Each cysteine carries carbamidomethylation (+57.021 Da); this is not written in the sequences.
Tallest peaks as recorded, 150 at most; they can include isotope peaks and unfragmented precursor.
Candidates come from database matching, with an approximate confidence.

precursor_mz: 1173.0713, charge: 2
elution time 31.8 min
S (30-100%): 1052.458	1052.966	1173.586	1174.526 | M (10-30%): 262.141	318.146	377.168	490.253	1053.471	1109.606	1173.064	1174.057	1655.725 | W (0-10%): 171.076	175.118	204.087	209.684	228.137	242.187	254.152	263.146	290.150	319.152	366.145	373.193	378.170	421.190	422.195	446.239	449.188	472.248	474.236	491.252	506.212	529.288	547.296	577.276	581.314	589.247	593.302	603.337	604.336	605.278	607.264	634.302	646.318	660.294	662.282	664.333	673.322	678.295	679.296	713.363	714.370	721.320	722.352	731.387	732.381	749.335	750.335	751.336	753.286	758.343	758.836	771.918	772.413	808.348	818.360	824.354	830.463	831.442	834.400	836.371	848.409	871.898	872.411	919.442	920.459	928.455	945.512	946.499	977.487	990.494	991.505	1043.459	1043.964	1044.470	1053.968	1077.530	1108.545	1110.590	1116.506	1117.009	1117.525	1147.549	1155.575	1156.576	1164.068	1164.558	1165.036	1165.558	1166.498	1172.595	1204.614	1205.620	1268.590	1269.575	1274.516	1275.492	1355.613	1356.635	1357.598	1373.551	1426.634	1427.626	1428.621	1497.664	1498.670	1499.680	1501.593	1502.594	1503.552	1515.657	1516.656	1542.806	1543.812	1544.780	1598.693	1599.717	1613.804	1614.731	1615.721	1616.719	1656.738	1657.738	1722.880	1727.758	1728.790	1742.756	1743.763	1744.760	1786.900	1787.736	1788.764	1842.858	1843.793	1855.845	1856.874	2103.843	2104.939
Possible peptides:
- IKPGYMGTAASCYDVQIIDDK, probability 99%
Molecular formula: C102H161N25O34S2; Calculated monoisotopic mass: 2344.1079 Da; Precursor error: +8.6 ppm; Source protein: Acyl-coenzyme A synthetase ACSM2A, mitochondrial (ACSM2A, Q08AH3); Organism: Homo sapiens; Observed mass: 2344.128 Da
Peak annotations:
mz,ion
262.141,y2
377.168,y3
490.253,y4
603.337,y5
731.387,y6
830.463,y7
1108.545,y9
1268.590,y10
1355.613,y11
678.295,y11(2+)
1426.634,y12
1497.664,y13
749.335,y13(2+)
1655.725,y15
1052.458,y19(2+)
1116.506,y20(2+)
242.187,b2
990.494,b10
1077.530,b11
1515.657,b14
758.343,b14(2+)
1614.731,b15
1742.756,b16
871.898,b16(2+)
1855.845,b17
472.248,y4-H2O
714.370,y6-NH3
928.455,y8-NH3
1043.459,y19-H2O(2+)
1043.964,y19-NH3(2+)
673.322,b6-NH3
919.442,b17-H2O(2+)
1164.068,parent-H2O(2+)
1173.064,parent(2+)
318.146,internal PGY
446.239,internal KPGY
263.146,y2 13C
319.152,internal PGY 13C
378.170,y3 13C
491.252,y4 13C
604.336,y5 13C
991.505,b10 13C
1044.470,y19-NH3(2+) 13C
1052.966,y19(2+) 13C
1053.471,y19(2+) 13C2
1053.968,y19(2+) 13C3
1117.009,y20(2+) 13C
1427.626,y12 13C
1428.621,y12 13C2
1498.670,y13 13C
1499.680,y13 13C2
1516.656,b14 13C
1615.721,b15 13C
1616.719,b15 13C2
1656.738,y15 13C
1657.738,y15 13C2
1743.763,b16 13C
1744.760,b16 13C2

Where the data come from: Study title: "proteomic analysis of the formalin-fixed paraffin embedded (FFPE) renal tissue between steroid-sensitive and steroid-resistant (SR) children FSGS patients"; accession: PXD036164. The origin of the sample is Homo sapiens. Digestion: trypsin. Setup: Q Exactive HF, HCD.